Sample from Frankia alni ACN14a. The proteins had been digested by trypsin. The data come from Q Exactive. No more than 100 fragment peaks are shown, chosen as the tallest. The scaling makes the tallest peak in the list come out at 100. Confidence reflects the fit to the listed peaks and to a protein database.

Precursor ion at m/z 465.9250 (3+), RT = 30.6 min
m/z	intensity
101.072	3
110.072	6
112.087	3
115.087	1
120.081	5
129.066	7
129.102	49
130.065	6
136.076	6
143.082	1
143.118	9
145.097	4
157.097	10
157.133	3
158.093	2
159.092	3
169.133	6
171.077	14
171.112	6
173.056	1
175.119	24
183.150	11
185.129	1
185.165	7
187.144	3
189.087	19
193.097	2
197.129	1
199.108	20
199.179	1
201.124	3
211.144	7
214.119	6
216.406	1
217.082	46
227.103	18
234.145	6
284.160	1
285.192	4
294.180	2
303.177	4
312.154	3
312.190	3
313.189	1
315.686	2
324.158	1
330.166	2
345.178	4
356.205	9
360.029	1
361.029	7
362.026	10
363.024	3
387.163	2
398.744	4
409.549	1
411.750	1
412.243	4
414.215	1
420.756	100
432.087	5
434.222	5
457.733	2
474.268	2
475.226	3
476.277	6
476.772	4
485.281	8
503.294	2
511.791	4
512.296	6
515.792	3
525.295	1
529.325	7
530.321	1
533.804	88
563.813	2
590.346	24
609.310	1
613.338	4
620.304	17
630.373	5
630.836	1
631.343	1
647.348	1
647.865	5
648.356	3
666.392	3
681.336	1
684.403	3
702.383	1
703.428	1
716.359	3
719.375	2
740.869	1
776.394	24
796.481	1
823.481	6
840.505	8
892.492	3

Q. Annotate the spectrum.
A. 112.087 imm(R-NH3) | 158.093 y1-NH3 | 171.112 internal-TP-CO | 175.119 y1 | 183.150 internal-LP-CO | 189.087 a2 | 199.108 internal-TP | 211.144 internal-LP | 217.082 b2 | 227.103 internal-PE | 294.180 internal-PIT-H2O | 312.154 b3-H2O | 312.190 internal-PIT | 315.686 y5 2+ | 324.158 internal-PEP | 330.166 b3 | 356.205 y9 3+ | 411.750 y7-H2O 2+ | 412.243 y7-NH3 2+ | 420.756 y7 2+ | 476.277 y8-H2O 2+ | 485.281 y8 2+ | 512.296 y4-NH3 | 525.295 y9-NH3 2+ | 529.325 y4 | 533.804 y9 2+ | 590.346 y10 2+ | 613.338 y5-NH3 | 630.373 y5 | 647.865 y11 2+ | 666.392 internal-PITPTR | 823.481 y7-NH3 | 840.505 y7

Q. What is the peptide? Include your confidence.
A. TDLPEPITPTRR
Est. probability: 0.99